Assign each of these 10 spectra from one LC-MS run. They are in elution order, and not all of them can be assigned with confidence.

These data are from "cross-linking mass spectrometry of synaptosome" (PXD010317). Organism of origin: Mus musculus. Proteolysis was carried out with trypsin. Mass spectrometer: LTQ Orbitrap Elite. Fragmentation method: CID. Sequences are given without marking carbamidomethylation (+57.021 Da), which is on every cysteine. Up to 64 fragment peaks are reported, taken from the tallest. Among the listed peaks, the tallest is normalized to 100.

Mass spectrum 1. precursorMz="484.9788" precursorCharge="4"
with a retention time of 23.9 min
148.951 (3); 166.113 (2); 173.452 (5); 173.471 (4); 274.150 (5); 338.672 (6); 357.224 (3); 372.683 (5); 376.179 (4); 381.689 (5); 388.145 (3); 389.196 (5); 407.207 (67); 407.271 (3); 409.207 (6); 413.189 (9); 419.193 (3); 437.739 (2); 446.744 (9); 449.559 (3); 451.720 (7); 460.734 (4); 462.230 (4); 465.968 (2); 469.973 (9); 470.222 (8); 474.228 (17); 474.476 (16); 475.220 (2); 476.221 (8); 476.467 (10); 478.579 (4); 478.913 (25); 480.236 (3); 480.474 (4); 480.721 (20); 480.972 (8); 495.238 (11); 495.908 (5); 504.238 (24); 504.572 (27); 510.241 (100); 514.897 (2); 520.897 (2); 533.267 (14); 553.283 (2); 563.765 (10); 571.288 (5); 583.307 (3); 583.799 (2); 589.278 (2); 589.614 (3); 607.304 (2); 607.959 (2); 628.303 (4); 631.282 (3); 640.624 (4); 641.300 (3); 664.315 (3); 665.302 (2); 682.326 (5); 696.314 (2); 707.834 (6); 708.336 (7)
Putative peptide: (carb)-QRPQEEHSPEESERR
Confidence: 65%
Also possible: something unlisted - 35%
Matched peaks:
y2^2 +RR: 166.11
y4^2 +SE: 274.15
y5^2 +E: 338.67
y7^2 +PE: 451.72
y8^2 +S: 495.24
y9^2 +H: 563.77
y9^3: 376.18
y10^3 +E: 419.19
y14^3: 589.28
b4: 553.28
b5 +E: 682.33
b10^2: 631.28
b5-H2O: 664.32
b5-NH3: 665.30
precursor-H2O^4: 480.47
precursor-NH3^4: 480.72
precursor-NH3^4 M+1: 480.97
y14^3 M+1: 589.61

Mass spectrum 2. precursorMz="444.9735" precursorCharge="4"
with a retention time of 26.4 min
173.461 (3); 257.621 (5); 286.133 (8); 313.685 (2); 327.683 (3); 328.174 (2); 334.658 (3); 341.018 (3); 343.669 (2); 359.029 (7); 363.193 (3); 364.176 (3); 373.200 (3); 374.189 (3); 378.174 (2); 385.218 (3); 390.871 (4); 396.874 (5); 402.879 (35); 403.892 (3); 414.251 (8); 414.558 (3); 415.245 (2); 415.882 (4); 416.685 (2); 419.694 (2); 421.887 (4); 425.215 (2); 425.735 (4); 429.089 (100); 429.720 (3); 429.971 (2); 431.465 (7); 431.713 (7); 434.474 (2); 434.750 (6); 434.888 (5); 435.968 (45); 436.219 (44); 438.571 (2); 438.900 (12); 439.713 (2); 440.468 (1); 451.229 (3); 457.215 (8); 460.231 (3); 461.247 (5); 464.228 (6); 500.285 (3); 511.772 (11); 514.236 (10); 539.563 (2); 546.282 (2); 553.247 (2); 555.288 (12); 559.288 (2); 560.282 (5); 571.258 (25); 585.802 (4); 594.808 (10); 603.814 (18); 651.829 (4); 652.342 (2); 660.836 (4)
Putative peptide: (carb)-GRAEGGPSTAAHSAHTVK
Confidence: 30%
Also possible: something unlisted - 70%
Matched peaks:
y9^2: 461.25
y10^2 +T: 511.77
y11^2 +S: 555.29
y12^2 +P: 603.81
y12^3: 402.88
y13^3 +G: 421.89
y14^2 +G: 660.84
b3 +(carb)-GRA: 328.17
b4 +E: 457.22
b5 +G: 514.24
b5^2: 257.62
b6 +G: 571.26
b6^2: 286.13
b7^2 +P: 334.66
b8^2 +S: 378.17
y11-H2O^2: 546.28
y12-H2O^2: 594.81
y14-H2O^2: 651.83
b6-H2O: 553.25
b9-H2O^2: 419.69
precursor-H2O^4: 440.47

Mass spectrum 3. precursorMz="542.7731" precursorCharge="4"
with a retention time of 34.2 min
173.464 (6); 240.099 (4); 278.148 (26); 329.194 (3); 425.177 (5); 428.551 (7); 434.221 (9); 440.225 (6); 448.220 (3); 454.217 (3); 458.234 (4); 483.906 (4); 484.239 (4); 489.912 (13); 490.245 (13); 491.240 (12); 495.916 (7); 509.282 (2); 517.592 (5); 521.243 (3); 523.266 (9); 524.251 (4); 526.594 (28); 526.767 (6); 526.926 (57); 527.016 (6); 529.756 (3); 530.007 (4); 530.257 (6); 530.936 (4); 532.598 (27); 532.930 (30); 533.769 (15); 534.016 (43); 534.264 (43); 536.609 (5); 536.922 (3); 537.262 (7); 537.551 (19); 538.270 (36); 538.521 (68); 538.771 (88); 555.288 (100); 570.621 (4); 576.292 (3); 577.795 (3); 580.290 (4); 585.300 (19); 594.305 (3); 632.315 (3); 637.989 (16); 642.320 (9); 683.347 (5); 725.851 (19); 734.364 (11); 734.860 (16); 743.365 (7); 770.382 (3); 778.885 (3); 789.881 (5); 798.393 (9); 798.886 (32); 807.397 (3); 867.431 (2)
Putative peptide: QQGQVAGARGPHGGPSQPT(fo)GPR
Confidence: 40%
Also possible: something unlisted - 60%
Matched peaks:
y3 +GPR: 329.19
y4 +T(fo): 458.23
y5 +P: 555.29
y5^2: 278.15
y6 +Q: 683.35
y7 +S: 770.38
y8 +P: 867.43
y8^2: 434.22
y10^2 +GG: 491.24
y16^2: 778.89
y18^3 +VA: 576.29
y20^3 +GQ: 637.99
b12^2: 594.31
b16^2: 743.37
b16^3: 495.92
b17^2 +Q: 807.40
y4-H2O: 440.23
y9-NH3^2: 454.22
b2-NH3: 240.10
b4-NH3: 425.18
b5-H2O: 523.27
b5-NH3: 524.25
b12-H2O^2: 585.30
b14-H2O^2: 642.32
b16-H2O^2: 734.36
b16-NH3^2: 734.86
b17-H2O^2: 798.39
b17-NH3^2: 798.89
precursor-H2O^4: 538.27
precursor-NH3^4: 538.52
precursor-NH3^4 M+1: 538.77

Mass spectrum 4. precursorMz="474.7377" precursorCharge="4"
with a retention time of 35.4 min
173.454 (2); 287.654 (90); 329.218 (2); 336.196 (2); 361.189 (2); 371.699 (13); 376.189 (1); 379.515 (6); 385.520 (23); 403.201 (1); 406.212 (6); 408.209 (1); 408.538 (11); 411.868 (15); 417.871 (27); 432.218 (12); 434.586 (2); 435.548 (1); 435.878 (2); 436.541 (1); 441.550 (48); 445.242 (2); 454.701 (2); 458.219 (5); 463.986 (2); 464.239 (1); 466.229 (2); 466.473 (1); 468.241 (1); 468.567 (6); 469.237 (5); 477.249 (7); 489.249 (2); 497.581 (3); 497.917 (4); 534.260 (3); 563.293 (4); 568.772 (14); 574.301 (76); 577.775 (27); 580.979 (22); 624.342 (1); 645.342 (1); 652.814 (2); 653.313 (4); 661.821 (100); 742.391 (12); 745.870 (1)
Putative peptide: no confident match

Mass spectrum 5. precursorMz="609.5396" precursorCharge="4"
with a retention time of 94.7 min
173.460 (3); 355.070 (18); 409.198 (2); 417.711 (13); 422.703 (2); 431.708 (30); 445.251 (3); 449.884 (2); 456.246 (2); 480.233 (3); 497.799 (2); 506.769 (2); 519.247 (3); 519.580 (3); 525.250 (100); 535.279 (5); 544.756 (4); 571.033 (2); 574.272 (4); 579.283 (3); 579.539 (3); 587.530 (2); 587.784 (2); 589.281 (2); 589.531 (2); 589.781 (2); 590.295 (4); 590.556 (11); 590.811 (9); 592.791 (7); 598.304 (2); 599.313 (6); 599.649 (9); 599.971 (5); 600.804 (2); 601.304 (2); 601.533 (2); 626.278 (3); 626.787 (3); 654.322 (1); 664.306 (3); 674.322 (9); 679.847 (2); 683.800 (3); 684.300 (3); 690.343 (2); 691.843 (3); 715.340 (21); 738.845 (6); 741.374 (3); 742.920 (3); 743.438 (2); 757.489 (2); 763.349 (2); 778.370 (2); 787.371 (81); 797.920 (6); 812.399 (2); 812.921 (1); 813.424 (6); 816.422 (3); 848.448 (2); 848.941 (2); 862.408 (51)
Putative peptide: SHLVDYFPEYDGPQRDAQAAR
Confidence: 90%
Matched peaks:
y4: 445.25
y9^2: 506.77
y10^2 +G: 535.28
y11^2 +D: 592.79
y12^2 +Y: 674.32
y12^3: 449.88
y13^2 +E: 738.85
y14^2 +P: 787.37
y14^3: 525.25
y15^3 +F: 574.27
y20^4: 587.78
b6: 715.34
b7 +F: 862.41
b7^2: 431.71
b8^2 +P: 480.23
b9^2 +E: 544.76
b11^2 +YD: 683.80
b17^3: 664.31
y14-H2O^2: 778.37
b7-H2O^2: 422.70
b11^2 M+1: 684.30

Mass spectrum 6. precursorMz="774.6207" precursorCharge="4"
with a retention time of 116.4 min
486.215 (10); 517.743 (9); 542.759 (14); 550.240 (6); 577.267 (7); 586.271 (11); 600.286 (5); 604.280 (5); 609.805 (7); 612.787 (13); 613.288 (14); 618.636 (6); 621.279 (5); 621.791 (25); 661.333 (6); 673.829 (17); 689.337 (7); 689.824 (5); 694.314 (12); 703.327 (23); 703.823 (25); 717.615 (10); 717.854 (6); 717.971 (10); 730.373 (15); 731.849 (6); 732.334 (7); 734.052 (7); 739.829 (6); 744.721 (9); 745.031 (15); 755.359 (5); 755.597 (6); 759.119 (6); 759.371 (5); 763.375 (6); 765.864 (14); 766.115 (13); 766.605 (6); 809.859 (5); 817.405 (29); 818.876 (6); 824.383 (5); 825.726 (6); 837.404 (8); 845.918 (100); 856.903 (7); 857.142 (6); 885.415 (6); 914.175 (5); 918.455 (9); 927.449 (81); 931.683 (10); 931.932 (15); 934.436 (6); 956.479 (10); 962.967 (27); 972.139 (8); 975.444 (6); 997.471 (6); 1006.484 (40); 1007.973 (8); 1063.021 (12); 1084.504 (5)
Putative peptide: K(carb)HEALM(ox)SDLSAYGSSIQALREQAQSCR
Confidence: 40%
Also possible: (carb)-KHEALM(ox)SDLSAYGSSIQALREQAQSCR - 35%; something unlisted - 25%
The doubt is over which residue is modified.
Matched peaks (first sequence):
y4: 550.24
y5 +A: 621.28
y8^2 +REQ: 517.74
y10^2 +AL: 609.81
y11^2 +Q: 673.83
y12^2 +I: 730.37
y14^2 +SS: 817.41
y15^2 +G: 845.92
y16^2 +Y: 927.45
y16^3: 618.64
y17^2 +A: 962.97
y18^2 +S: 1006.48
y19^2 +L: 1063.02
y26^3: 975.44
y26^4: 731.85
b8^2: 486.22
b9 +L: 1084.50
b9^2: 542.76
b10^2 +S: 586.27
b11^2 +A: 621.79
b12^2 +Y: 703.33
b15^2 +GSS: 818.88
b22^3: 825.73
y15-NH3^2: 837.40
y16-H2O^2: 918.46
y18-H2O^2: 997.47
b10-H2O^2: 577.27
b11-H2O^2: 612.79
b11-NH3^2: 613.29
b12-H2O^2: 694.31
b15-H2O^2: 809.86
b12^2 M+1: 703.82

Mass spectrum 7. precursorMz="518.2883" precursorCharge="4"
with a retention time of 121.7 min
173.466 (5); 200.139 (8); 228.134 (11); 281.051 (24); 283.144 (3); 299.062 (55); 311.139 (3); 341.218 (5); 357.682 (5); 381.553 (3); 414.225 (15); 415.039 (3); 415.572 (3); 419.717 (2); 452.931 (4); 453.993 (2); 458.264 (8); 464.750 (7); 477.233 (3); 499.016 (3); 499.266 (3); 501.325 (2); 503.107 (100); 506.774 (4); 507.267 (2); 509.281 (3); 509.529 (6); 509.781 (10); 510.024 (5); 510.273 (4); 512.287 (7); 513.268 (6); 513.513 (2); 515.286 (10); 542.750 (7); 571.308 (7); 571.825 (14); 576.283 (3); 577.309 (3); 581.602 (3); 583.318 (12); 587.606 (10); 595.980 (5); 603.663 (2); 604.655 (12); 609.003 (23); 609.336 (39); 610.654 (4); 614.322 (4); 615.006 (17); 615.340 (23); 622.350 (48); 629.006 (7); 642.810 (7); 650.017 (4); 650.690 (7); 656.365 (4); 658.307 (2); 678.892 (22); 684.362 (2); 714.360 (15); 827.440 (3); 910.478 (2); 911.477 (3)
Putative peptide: unidentified

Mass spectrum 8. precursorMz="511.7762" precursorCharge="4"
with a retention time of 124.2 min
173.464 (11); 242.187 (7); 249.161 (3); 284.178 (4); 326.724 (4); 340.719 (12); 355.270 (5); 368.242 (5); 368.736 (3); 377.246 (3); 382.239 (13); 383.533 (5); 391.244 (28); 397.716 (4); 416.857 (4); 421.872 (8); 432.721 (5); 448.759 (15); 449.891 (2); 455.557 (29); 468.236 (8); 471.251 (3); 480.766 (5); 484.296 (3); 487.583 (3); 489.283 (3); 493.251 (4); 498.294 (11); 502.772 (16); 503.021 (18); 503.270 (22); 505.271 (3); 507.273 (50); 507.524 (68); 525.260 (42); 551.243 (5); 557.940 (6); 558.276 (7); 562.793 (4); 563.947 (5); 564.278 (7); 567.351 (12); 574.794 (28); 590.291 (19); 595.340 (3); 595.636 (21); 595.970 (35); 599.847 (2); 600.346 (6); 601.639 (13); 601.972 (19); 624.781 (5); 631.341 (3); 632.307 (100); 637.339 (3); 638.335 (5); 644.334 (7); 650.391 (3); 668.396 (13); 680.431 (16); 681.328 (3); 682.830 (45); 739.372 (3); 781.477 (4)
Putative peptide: IKIPDLTDVNAIDRW(diox)SR
Confidence: 80%
Also possible: something unlisted - 20%
Matched peaks:
y6^2: 432.72
y7^2 +A: 468.24
y8^2 +N: 525.26
y9^2 +V: 574.79
y9^3: 383.53
y10^2 +D: 632.31
y10^3: 421.87
y11^2 +T: 682.83
y11^3: 455.56
y12^2 +L: 739.37
y12^3: 493.25
y14^3 +PD: 563.95
y15^3 +I: 601.64
y16^3 +K: 644.33
b2 +IK: 242.19
b3 +I: 355.27
b5 +PD: 567.35
b5^2: 284.18
b6 +L: 680.43
b6^2: 340.72
b7 +T: 781.48
b7^2: 391.24
b8^2 +D: 448.76
b9^2 +V: 498.29
b7-H2O^2: 382.24
b9-H2O^2: 489.28
precursor-H2O^4: 507.27
precursor-NH3^4: 507.52
y14^3 M+1: 564.28
y15^3 M+1: 601.97

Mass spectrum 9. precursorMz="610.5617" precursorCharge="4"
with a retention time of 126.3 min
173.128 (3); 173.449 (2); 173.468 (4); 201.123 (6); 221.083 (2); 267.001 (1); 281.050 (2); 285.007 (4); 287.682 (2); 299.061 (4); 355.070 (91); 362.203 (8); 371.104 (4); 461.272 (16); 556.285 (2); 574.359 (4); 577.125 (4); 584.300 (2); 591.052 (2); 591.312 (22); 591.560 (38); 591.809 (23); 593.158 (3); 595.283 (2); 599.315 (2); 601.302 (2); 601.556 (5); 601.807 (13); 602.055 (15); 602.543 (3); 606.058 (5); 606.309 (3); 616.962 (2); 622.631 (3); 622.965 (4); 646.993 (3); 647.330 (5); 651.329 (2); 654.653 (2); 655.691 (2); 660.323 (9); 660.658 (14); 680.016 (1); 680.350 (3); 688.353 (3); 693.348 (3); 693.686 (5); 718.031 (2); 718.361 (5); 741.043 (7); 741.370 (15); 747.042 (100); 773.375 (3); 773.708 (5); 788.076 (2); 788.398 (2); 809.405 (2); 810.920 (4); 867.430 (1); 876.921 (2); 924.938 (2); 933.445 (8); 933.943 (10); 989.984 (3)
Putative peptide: SLSNVIAHEISHSW(diox)TGNLVTNK
Confidence: 35%
Also possible: something unlisted - 65%
Matched peaks:
y3 +TNK: 362.20
y4 +V: 461.27
y5 +L: 574.36
y5^2: 287.68
y17^3: 646.99
y18^3 +V: 680.02
y19^3 +N: 718.03
y20^3 +S: 747.04
b2 +SL: 201.12
b13^2: 688.35
b17^2: 933.45
b17^3: 622.63
b18^2 +L: 989.98
b18^3: 660.32
b19^3 +V: 693.35
b17-NH3^2: 924.94
a2: 173.13
precursor-H2O^4: 606.06
precursor-NH3^4: 606.31
b17^3 M+1: 622.97
y17^3 M+1: 647.33
b18^3 M+1: 660.66
y18^3 M+1: 680.35
b19^3 M+1: 693.69
b17^2 M+1: 933.94

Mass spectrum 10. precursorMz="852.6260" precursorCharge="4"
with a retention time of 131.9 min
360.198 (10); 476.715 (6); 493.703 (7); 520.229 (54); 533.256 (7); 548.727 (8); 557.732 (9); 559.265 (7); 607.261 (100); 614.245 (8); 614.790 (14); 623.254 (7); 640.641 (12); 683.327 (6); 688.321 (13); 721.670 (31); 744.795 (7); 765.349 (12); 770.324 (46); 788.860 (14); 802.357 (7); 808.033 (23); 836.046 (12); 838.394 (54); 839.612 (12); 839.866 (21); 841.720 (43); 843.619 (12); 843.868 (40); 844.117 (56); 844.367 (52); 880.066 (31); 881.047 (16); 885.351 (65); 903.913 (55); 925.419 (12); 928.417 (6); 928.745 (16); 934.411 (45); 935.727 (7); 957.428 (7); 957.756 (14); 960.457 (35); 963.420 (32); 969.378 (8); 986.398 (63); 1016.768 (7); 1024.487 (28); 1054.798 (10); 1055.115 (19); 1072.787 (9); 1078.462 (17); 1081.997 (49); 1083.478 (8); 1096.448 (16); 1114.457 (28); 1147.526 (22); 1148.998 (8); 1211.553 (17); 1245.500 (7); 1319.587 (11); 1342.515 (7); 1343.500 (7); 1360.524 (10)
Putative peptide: RVSQGHN(deam)GDLYFSNVMLQDMQTDYSCNAR
Confidence: 95%
Matched peaks:
y3 +NAR: 360.20
y4 +C: 520.23
y5 +S: 607.26
y6 +Y: 770.32
y7 +D: 885.35
y8 +T: 986.40
y8^2: 493.70
y9 +Q: 1114.46
y9^2: 557.73
y10 +M: 1245.50
y10^2: 623.25
y11 +D: 1360.52
y12^2 +Q: 744.80
b9^2: 476.72
b10^2 +L: 533.26
b11^2 +Y: 614.79
b12^2 +F: 688.32
b14^2 +SN: 788.86
b15^2 +V: 838.39
b15^3: 559.27
b16^2 +M: 903.91
b17^2 +L: 960.46
b17^3: 640.64
b18^2 +Q: 1024.49
b18^3: 683.33
b19^2 +D: 1082.00
b19^3: 721.67
b20^2 +M: 1147.53
b20^3: 765.35
b21^2 +Q: 1211.55
b21^3: 808.03
b22^3 +T: 841.72
b23^2 +D: 1319.59
b23^3: 880.07
b24^3 +Y: 934.41
b25^3 +S: 963.42
b26^3 +C: 1016.77
b28^3 +NA: 1078.46
y8-NH3: 969.38
y9-H2O: 1096.45
y9-H2O^2: 548.73
y10-H2O^2: 614.25
y11-H2O: 1342.52
y11-NH3: 1343.50